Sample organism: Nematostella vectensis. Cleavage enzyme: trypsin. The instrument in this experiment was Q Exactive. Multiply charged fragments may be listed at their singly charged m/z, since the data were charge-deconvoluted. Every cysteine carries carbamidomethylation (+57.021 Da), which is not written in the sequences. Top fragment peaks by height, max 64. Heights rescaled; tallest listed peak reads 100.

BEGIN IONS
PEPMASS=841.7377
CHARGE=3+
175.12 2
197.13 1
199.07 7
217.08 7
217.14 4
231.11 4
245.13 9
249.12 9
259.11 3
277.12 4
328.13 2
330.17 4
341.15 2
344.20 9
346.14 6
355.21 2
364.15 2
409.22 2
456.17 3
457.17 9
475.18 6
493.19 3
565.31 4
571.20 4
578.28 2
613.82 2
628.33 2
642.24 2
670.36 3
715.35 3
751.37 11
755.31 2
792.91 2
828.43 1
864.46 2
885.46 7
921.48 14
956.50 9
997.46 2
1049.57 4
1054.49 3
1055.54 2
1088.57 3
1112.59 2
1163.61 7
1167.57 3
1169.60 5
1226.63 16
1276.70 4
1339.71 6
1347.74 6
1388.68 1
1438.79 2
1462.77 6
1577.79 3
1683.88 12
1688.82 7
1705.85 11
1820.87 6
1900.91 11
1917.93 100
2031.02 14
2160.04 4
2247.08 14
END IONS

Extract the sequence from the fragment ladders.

Charge 3+ and m/z 841.7377 put the neutral mass of the precursor at 2522.191 Da.

Series: y; read from: C-terminus; start: water plus a proton (19.018):
y1 175.12: +156.10 = R
y3 409.22: +234.10 = a gap (could be A + Y, or F + S, or H + P, in either order)
y? 565.31: +156.09 = a gap (could be R, or G + V, in either order)
y? 751.37: +186.06 = a gap (could be W, or A + D, or E + G, in either order)
y? 864.46: +113.09 = L/I
y? 921.48: +57.02 = G
y? 1049.57: +128.09 = K
y? 1163.61: +114.04 = N
y? 1276.70: +113.09 = L/I
y? 1347.74: +71.04 = A
y? 1462.77: +115.03 = D
y? 1577.79: +115.02 = D
y? 1705.85: +128.06 = Q
y? 1820.87: +115.02 = D
y? 1917.93: +97.06 = P
y? 2031.02: +113.09 = L/I
y? 2247.08: +216.06 = a gap (could be D + T, or E + S, in either order)
Beyond the last y ion, up to the whole peptide (MH+): 276.12 = a gap (could be E + F, in either order)

From the N-terminus, the b series, with one proton (1.007) as its origin:
b2 277.12: +276.11 = a gap (could be E + F, in either order)
b3 364.15: +87.03 = S
b4 493.19: +129.04 = E

Partial sequence: <gap 276.11>SELPDQDDALNKGL<gap 186.06><gap 156.09><gap 234.10>R. Any L could be I.

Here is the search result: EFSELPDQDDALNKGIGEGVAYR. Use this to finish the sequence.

276.11: EF, 276.111 by calculation
186.06: GE, 186.064 by calculation
156.09: GV, 156.090 by calculation
234.10: AY, 234.100 by calculation
Peptide mass: 2522.193 Da (calculated).

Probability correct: 99%
Fragment ions: 175.12 is y1+ | 409.22 is y3+ | 565.31 is y5+ | 751.37 is y7+ | 864.46 is y8+ | 921.48 is y9+ | 1049.57 is y10+ | 1163.61 is y11+ | 1276.70 is y12+ | 1347.74 is y13+ | 1462.77 is y14+ | 1577.79 is y15+ | 1705.85 is y16+ | 1820.87 is y17+ | 1917.93 is y18+ | 2031.02 is y19+ | 2160.04 is y20+ | 2247.08 is y21+ | 277.12 is b2+ | 364.15 is b3+ | 493.19 is b4+ | 1688.82 is y16-NH3+ | 1900.91 is y18-NH3+ | 259.11 is b2-H2O+ | 346.14 is b3-H2O+ | 475.18 is b4-H2O+ | 249.12 is a2+ | 199.07 is int(SE-H2O) | 217.08 is int(SE) | 330.17 is int(SEL) | 341.15 is int(PDQ) | 456.17 is int(PDQD) | 571.20 is int(PDQDD) | 642.24 is int(PDQDDA)